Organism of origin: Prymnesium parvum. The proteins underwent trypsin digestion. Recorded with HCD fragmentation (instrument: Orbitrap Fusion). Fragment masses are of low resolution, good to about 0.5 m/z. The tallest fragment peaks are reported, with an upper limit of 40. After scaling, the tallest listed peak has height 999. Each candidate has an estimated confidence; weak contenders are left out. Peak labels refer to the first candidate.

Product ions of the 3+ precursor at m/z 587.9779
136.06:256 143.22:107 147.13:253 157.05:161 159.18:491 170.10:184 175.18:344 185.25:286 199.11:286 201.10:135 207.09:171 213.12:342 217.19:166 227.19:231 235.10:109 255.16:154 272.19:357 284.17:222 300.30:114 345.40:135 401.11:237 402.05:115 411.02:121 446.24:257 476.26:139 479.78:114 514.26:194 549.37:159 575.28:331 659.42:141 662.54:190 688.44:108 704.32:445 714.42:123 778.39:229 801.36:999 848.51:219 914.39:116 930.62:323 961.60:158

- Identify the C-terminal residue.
  R, arginine.

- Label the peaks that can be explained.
  y7 = 801.36 | immonium W = 159.18 | y6 = 704.32 | a2 = 272.19 | y1 = 175.18 | y5 = 575.28 | y4 = 446.24 | y7(2+) = 401.11 | b7 = 848.51 | y9(2+) = 514.26 | y1-H2O = 157.05 | b8 = 961.60 | b12-H2O(2+) = 714.42 | y8 = 914.39

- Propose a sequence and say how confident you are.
  WLLQHGLLPEEEAAR (very high, 99%)